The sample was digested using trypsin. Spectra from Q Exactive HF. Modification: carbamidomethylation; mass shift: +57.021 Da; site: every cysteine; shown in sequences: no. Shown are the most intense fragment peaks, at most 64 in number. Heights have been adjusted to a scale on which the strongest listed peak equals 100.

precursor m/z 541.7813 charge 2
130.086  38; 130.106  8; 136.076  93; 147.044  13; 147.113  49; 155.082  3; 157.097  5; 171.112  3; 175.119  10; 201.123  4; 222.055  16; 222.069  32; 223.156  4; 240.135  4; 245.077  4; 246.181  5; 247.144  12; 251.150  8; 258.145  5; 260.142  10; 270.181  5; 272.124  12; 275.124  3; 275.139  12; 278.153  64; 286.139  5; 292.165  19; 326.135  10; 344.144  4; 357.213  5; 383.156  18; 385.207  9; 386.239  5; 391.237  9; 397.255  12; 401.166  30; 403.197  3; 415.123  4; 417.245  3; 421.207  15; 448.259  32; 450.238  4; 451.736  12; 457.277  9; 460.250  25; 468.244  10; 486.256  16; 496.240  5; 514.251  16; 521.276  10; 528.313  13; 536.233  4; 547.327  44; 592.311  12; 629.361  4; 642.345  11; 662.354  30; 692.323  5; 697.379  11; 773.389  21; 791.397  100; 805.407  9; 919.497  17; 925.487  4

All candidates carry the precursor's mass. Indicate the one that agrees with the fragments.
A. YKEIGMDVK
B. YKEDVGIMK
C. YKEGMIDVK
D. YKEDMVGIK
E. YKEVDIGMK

Answer: B

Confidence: confident, 99%
Explained peaks:
y(7) 791.397
Y immonium 136.076
y(2) 278.153
y(1) 147.113
y(5) 547.327
y(1)-NH3 130.086
y(4) 448.259
y(6) 662.354
internal-EDVG 401.166
y(8)++ 460.250
y(7)-H2O 773.389
b(2) 292.165
y(8) 919.497
b(3) 421.207
y(8)-NH3++ 451.736
internal-DVG 272.124
b(2)-NH3 275.139
y(2)-H2O 260.142
internal-EDV-H2O 326.135
b(7) 805.407
internal-DVGI 385.207
y(3) 391.237
internal-VG 157.097
internal-KE 258.145
internal-VGI 270.181
b(6) 692.323
internal-ED 245.077
internal-EDV 344.144
b(4) 536.233
internal-KE-H2O 240.135
internal-GI 171.112
b(3)-H2O 403.197